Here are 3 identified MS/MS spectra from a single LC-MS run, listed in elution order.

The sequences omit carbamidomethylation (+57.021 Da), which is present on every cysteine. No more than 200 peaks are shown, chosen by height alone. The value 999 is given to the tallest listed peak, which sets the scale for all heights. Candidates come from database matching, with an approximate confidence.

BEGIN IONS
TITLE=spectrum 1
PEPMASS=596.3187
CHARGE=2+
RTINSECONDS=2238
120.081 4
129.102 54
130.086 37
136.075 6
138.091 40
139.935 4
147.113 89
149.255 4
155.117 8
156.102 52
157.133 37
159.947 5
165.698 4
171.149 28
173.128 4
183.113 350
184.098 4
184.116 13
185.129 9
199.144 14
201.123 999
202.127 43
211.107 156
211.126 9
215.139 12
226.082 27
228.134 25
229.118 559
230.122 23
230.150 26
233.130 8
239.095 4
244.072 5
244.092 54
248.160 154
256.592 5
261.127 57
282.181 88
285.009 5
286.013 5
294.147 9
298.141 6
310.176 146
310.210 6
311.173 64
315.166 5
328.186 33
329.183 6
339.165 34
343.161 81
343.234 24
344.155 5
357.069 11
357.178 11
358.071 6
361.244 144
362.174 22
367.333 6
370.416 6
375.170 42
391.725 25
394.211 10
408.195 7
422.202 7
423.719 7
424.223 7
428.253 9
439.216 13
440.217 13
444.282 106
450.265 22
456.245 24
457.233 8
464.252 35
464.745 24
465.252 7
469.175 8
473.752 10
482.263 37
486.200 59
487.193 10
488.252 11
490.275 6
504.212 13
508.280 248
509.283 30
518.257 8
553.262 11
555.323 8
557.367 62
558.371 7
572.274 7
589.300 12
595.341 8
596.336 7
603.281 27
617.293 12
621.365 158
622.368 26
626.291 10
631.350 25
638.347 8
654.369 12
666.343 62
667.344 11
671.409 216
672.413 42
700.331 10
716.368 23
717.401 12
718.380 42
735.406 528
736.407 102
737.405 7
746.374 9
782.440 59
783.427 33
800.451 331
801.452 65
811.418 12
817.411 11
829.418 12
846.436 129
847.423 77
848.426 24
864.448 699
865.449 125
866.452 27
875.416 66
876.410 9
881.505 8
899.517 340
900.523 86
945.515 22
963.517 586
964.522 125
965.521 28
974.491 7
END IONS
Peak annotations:
y1+ +K	147.11
y2+ +T	248.16
y3+ +L	361.24
y4+ +M[+15.9949]	508.28
y5+ +I	621.37
y6+ +N	735.41
y7+ +E	864.45
y8+ +V	963.52
y8++	482.26
b2+ +EV	229.12
b3+ +V	328.19
b4+ +E	457.23
y1-H2O+	129.10
y1-NH3+	130.09
y2-H2O+	230.15
y3-H2O+	343.23
y4-CH4SO+	444.28
y5-CH4SO+	557.37
y6-CH4SO+	671.41
y6-H2O+	717.40
y6-NH3+	718.38
y7-CH4SO+	800.45
y7-H2O+	846.44
y7-NH3+	847.42
y7-H2O++	423.72
y8-CH4SO+	899.52
y8-H2O+	945.52
y8-CH4SO++	450.27
y8-NH3++	473.75
b2-H2O+	211.11
b3-H2O+	310.18
b4-H2O+	439.22
b5-H2O+	553.26
b6-H2O+	666.34
a2+	201.12
internal-VV-CO	171.15
internal-VV	199.14
internal-LT	215.14
internal-EN-H2O	226.08
internal-NI	228.13
internal-IM[+15.9949]-CO	233.13
internal-EN	244.09
internal-IM[+15.9949]	261.13
internal-ENI-H2O	339.17
internal-VEN	343.16
internal-ENI	357.18
internal-M[+15.9949]LT	362.17
internal-NIM[+15.9949]	375.17
internal-VENI	456.25
internal-NIM[+15.9949]L	488.25
internal-ENIM[+15.9949]	504.21
a2+ isotope	202.13
b2+ isotope	230.12
y7-H2O++ isotope	424.22
y4+ isotope	509.28
y5-CH4SO+ isotope	558.37
y5+ isotope	622.37
b6-H2O+ isotope	667.34
y6-CH4SO+ isotope	672.41
y6+ isotope	736.41
y6+ 2nd isotope	737.41
y7-CH4SO+ isotope	801.45
y7-NH3+ isotope	848.43
y7+ isotope	865.45
y7+ 2nd isotope	866.45
y8-CH4SO+ isotope	900.52
y8+ isotope	964.52
y8+ 2nd isotope	965.52
Top hit: EVVENIM[+15.9949]LTK [very strong]

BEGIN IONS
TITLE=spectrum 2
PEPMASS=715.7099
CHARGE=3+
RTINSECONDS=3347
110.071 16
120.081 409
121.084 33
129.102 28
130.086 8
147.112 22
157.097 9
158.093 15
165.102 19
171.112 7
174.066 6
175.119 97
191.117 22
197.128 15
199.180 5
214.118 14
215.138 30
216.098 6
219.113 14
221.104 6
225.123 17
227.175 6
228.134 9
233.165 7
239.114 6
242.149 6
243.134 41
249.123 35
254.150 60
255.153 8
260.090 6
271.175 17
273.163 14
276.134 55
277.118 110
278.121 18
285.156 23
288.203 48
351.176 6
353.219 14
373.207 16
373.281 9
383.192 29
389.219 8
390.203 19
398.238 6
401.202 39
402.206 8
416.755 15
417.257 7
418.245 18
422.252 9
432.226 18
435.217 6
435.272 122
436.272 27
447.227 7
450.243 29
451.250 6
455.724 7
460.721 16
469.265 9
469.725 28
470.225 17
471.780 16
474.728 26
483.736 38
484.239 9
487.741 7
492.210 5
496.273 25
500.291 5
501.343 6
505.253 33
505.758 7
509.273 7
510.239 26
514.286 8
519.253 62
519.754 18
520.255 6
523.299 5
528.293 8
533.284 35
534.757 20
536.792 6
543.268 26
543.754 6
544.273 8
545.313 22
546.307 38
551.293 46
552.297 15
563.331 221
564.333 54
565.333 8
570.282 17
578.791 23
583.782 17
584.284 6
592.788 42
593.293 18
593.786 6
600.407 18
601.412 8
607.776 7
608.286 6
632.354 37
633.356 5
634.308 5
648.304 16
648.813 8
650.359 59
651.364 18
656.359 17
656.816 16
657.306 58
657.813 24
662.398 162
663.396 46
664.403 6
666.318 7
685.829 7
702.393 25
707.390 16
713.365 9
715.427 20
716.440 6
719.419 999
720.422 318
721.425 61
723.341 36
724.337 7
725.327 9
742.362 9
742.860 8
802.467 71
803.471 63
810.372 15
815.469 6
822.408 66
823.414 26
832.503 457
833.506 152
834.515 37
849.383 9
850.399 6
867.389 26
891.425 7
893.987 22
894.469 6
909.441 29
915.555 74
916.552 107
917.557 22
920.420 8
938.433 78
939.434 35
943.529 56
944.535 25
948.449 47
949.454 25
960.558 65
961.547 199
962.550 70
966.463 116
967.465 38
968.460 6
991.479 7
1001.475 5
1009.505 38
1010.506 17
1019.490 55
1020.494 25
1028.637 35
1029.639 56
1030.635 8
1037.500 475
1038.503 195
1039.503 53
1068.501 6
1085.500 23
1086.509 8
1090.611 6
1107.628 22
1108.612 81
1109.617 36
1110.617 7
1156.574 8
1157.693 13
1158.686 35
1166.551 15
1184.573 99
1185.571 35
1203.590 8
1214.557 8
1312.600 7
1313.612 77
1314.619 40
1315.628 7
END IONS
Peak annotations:
y1+ +R	175.12
y2+ +L	288.20
y3+ +F	435.27
y4+ +Q	563.33
y5+ +V	662.40
y6+ +G	719.42
y7+ +L	832.50
y7++	416.76
y8+ +Q[+0.9840]	961.55
y9+ +F	1108.61
b2+ +VG	157.10
b3+ +G	214.12
b5+ +VH	450.24
b6+ +T	551.29
b7+ +V	650.36
b9+ +GD	822.41
b10+ +S	909.44
b11+ +G	966.46
b11++	483.74
b12+ +A	1037.50
b12++	519.25
b13+ +F	1184.57
b13++	592.79
b14+ +Q[+0.9840]	1313.61
b14++	657.31
b16++ +LG	742.36
y1-NH3+	158.09
y2-NH3+	271.18
y3-NH3+	418.25
y4-NH3+	546.31
y6-NH3+	702.39
y7-NH3+	815.47
b6-H2O+	533.28
b7-H2O+	632.35
b10-H2O+	891.43
b11-H2O+	948.45
b11-H2O++	474.73
b12-H2O+	1019.49
b13-H2O+	1166.55
b13-H2O++	583.78
b14-H2O++	648.30
a2+	129.10
a5+	422.25
a6+	523.30
a12+	1009.51
a13+	1156.57
internal-LG	171.11
internal-AF-CO	191.12
internal-Q[+0.9840]L-CO	215.14
internal-SGA	216.10
internal-AF	219.11
internal-HT-H2O	221.10
internal-VQ	228.13
internal-HT	239.11
internal-Q[+0.9840]L	243.13
internal-FQ[+0.9840]-CO	249.12
internal-GDS	260.09
internal-QF	276.13
internal-FQ[+0.9840]	277.12
internal-GVQ	285.16
internal-GGVH	351.18
internal-QFL	389.22
internal-FQ[+0.9840]L	390.20
internal-LGVQ	398.24
internal-GVQF	432.23
internal-FQ[+0.9840]LG	447.23
immonium H	110.07
immonium F	120.08
immonium F isotope	121.08
internal-FQ[+0.9840] isotope	278.12
y7++ isotope	417.26
y3+ isotope	436.27
b5+ isotope	451.25
b11++ isotope	484.24
b12++ isotope	519.75
b12++ 2nd isotope	520.26
b6+ isotope	552.30
y4+ isotope	564.33
y4+ 2nd isotope	565.33
b13-H2O++ isotope	584.28
b13++ isotope	593.29
b7-H2O+ isotope	633.36
b7+ isotope	651.36
b14++ isotope	657.81
y5+ isotope	663.40
y5+ 2nd isotope	664.40
y6+ isotope	720.42
y6+ 2nd isotope	721.43
b16++ isotope	742.86
b9+ isotope	823.41
y7+ isotope	833.51
y7+ 2nd isotope	834.52
b11-H2O+ isotope	949.45
y8+ isotope	962.55
b11+ isotope	967.47
b11+ 2nd isotope	968.46
a12+ isotope	1010.51
b12-H2O+ isotope	1020.49
b12+ isotope	1038.50
b12+ 2nd isotope	1039.50
y9+ isotope	1109.62
y9+ 2nd isotope	1110.62
b13+ isotope	1185.57
b14+ isotope	1314.62
b14+ 2nd isotope	1315.63
Top hit: VGGVHTVGDSGAFQ[+0.9840]LGVQFLR [very strong]

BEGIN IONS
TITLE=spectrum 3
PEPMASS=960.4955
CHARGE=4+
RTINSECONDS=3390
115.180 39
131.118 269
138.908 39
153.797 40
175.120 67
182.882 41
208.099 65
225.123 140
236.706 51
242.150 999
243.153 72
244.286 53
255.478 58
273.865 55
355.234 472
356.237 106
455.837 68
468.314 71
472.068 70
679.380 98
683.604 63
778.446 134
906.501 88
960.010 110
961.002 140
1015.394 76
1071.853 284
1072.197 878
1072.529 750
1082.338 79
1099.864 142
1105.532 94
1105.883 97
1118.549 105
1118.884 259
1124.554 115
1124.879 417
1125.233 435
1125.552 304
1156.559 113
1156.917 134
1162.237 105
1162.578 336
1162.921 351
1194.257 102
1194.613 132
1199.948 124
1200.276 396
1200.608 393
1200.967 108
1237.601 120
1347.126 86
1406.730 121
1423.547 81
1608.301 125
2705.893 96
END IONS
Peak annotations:
y1+ +R	175.12
y5+	679.38
y6+ +V	778.45
y7+ +Q	906.50
y29+++	1071.85
y30+++ +T	1105.53
y31+++ +G	1124.55
y32+++ +L	1162.24
y33+++ +L	1199.95
b2+ +LQ	242.15
b3+ +L	355.23
b4+ +L	468.31
b2-NH3+	225.12
b24-NH3++	1237.60
b2+ isotope	243.15
b3+ isotope	356.24
y29+++ isotope	1072.20
y29+++ 2nd isotope	1072.53
y31+++ isotope	1124.88
y32+++ isotope	1162.58
y32+++ 2nd isotope	1162.92
y33+++ isotope	1200.28
y33+++ 2nd isotope	1200.61
Top hit: LQLLGTPGSWGHITEQSGTHGYLGLNSQQVEYLVR [strong]

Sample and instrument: Species of origin: Homo sapiens. The protein sample was treated with trypsin for digestion. Fragmentation technique: HCD.